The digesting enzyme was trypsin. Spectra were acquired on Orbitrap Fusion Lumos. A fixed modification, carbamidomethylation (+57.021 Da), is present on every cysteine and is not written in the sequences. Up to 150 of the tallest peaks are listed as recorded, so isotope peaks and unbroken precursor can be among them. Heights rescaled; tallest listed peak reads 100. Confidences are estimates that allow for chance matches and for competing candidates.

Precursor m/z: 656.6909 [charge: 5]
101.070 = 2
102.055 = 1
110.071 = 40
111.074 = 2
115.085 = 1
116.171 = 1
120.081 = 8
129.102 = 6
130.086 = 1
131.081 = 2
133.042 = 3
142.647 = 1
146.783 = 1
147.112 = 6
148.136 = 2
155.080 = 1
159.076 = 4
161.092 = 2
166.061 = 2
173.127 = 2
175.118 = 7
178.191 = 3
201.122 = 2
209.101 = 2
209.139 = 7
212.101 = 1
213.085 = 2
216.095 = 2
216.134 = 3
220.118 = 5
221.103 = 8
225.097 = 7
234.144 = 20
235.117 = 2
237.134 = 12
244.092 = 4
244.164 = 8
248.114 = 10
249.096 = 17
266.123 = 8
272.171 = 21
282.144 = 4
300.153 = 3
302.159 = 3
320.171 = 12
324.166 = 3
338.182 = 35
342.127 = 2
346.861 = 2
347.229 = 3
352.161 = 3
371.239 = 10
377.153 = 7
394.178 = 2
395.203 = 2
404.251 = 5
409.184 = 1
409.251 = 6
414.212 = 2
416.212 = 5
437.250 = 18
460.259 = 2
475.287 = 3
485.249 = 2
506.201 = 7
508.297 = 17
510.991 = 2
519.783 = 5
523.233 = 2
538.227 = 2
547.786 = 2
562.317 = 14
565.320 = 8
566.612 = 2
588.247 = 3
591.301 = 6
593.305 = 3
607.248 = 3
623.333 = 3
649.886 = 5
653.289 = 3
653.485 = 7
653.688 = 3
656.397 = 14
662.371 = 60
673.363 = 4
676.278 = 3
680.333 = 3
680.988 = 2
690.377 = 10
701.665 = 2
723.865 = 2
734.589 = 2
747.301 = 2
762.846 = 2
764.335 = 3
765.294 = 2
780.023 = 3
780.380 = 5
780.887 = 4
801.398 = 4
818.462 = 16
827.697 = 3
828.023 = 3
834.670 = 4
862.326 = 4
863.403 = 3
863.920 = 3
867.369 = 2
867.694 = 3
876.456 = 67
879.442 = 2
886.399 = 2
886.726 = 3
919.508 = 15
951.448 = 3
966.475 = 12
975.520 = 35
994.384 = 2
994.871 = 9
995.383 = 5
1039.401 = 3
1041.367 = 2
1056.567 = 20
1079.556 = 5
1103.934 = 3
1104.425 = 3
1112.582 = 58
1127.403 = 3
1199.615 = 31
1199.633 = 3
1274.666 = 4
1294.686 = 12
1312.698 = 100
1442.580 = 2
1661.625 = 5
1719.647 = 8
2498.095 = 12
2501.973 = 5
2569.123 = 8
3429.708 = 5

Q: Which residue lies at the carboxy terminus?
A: That is arginine (R).

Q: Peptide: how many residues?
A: Number of residues: 31.

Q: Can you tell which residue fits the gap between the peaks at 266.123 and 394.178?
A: It works out to 128.055, which fits glutamine (Q) (residue mass 128.059).

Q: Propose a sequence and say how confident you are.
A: QHQETSACDSPHGEDGPGDFAHTGVPGHVPR (prob. 0.99)

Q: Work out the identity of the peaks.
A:
101.070 → a1
102.055 → imm. E
110.071 → imm. H
111.074 → imm. H iso1
120.081 → imm. F
133.042 → imm. C(cam)
175.118 → y1
212.101 → internal-GPG
248.114 → b2-H2O
249.096 → b2-NH3
266.123 → b2
272.171 → y2
371.239 → y3
377.153 → b3-NH3
394.178 → b3
395.203 → internal-HTGV
460.259 → y9^2
506.201 → b4-NH3
508.297 → y4
519.783 → y10-H2O^2
565.320 → y5
607.248 → b5-NH3
653.289 → p-NH3^5
653.485 → p-NH3^5 iso1
653.688 → p-NH3^5 iso2
662.371 → y6
723.865 → y14^2
764.335 → b7-H2O
780.023 → y23^3
818.462 → y8
919.508 → y9
951.448 → y19^2
994.384 → b19-H2O^2
994.871 → b19-NH3^2
1056.567 → y10
1127.403 → b10-NH3
1274.666 → y12
1661.625 → b15-H2O
2498.095 → y24
2501.973 → b24-NH3
2569.123 → y25

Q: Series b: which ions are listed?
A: b2 and b3.